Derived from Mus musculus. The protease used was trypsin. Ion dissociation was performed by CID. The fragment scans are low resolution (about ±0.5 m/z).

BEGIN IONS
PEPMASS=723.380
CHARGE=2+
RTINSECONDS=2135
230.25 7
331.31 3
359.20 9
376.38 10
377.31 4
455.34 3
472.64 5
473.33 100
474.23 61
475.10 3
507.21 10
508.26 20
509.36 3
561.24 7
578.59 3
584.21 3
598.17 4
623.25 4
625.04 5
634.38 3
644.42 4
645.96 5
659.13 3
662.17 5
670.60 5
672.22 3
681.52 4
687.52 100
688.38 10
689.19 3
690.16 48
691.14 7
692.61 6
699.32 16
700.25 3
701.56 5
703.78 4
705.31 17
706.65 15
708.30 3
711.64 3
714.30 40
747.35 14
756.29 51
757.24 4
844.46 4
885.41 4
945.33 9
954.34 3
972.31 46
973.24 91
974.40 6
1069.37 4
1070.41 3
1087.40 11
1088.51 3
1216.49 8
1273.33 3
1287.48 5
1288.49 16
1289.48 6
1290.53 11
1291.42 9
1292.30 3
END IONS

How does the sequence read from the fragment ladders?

Precursor: m/z 723.380; charge: 2+; neutral mass: 1444.745 Da.

Take water plus a proton (19.018) as the start and read the y series from the C-terminus:
y1 376.38: +357.36 = K(+229.16)
y2 473.33: +96.95 = P
y4 699.32: +225.99 = maybe E + P, or L/I + L/I; order not shown
y5 756.29: +56.97 = G
y6 885.41: +129.12 = E
y7 972.31: +86.90 = S
y8 1087.40: +115.09 = D
Difference between MH+ and the last y ion: 358.35 = E with the terminal +229.16

For the b series, read from the N-terminus and start from a proton (1.007):
b1 359.20: +358.19 = E with the terminal +229.16
b3 561.24: +202.04 = maybe A + M, or D + S, or T + T; order not shown
b4 690.16: +128.92 = E
b5 747.35: +57.19 = G
b6 844.46: +97.11 = P
b7 973.24: +128.78 = E
Subtract the last b ion from the whole peptide (MH+, less water): 454.50 = maybe K(+229.16) + P; order not shown

The peptide (+229.16)-EDSEGPEPK(+229.16) is the match, with a theoretical mass of 1444.745 Da.

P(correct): 99%
Assignments:
376.38,y1
473.33,y2
699.32,y4
756.29,y5
885.41,y6
972.31,y7
1087.40,y8
359.20,b1
561.24,b3
690.16,b4
747.35,b5
844.46,b6
973.24,b7
455.34,y2-H2O
584.21,y3-H2O
954.34,y7-H2O
1069.37,y8-H2O
672.22,b4-H2O
331.31,a1
945.33,a7
714.30,precursor-H2O(2+)
377.31,y1+i
691.14,b4+i
700.25,y4+i
757.24,y5+i
974.40,b7+i
1088.51,y8+i